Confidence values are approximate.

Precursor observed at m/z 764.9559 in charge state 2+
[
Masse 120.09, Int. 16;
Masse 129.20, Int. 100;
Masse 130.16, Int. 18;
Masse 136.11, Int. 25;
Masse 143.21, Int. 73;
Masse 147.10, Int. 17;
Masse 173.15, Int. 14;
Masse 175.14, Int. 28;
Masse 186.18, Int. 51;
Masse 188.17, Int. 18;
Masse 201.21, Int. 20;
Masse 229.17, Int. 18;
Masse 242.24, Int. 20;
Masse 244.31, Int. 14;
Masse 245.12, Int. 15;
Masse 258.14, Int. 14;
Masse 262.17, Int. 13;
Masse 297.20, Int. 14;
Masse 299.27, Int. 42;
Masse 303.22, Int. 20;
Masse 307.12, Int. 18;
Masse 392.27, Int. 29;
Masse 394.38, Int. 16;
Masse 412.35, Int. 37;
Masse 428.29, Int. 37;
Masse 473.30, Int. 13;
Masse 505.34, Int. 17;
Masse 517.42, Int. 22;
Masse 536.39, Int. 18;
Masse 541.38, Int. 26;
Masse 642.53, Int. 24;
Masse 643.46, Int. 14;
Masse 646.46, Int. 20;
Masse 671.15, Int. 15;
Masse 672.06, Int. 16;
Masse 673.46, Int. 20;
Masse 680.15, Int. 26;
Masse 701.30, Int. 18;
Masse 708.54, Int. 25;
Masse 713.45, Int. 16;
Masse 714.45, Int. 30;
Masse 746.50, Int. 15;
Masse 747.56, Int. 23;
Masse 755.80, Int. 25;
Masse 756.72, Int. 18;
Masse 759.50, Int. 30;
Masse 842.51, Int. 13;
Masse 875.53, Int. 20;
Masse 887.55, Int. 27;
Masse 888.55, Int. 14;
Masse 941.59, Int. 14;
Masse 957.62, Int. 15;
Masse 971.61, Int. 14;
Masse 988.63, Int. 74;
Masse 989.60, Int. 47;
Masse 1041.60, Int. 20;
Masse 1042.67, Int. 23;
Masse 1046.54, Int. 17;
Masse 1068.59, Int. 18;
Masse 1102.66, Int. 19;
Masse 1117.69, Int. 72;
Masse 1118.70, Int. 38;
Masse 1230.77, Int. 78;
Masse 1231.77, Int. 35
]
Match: IGKLETQIETLRK
Estimated confidence: 99%
Next best: none found
Modified residues: none
Elemental formula: C67H121N19O21
Monoisotopic mass: 1527.8984 Da
Precursor mass error: -0.8 ppm
Intensity explained: 52%
Bond coverage: 11 of 12
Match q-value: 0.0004
Source protein: Uncharacterized protein (A0A913WWE5)
Protein positions: 947-959
Protein's organism: Exaiptasia diaphana
Precursor neutral mass: 1527.897 Da
Order not fixed by the main ion series: T10-L11
What each peak is: [(129.20, "y1-H2O"), (143.21, "a2"), (147.10, "y1"), (299.27, "b3"), (303.22, "y2"), (394.38, "b4-H2O"), (412.35, "b4"), (517.42, "y4"), (541.38, "b5"), (642.53, "b6"), (646.46, "y5"), (680.15, "y11++"), (708.54, "y12++"), (759.50, "y6"), (887.55, "y7"), (888.55, "y7 13C"), (971.61, "y8-NH3"), (988.63, "y8"), (989.60, "y8 13C"), (1117.69, "y9"), (1118.70, "y9 13C"), (1230.77, "y10"), (1231.77, "y10 13C")]

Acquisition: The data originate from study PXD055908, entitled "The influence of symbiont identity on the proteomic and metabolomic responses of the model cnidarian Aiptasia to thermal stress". Taxonomy: Exaiptasia diaphana. Conditions of this sample: material: host tissue fraction (symbionts removed). Proteolysis was carried out with trypsin. The spectra come from Orbitrap Fusion Lumos, and fragmentation was by HCD. The fragment scans are low resolution (about ±0.5 m/z).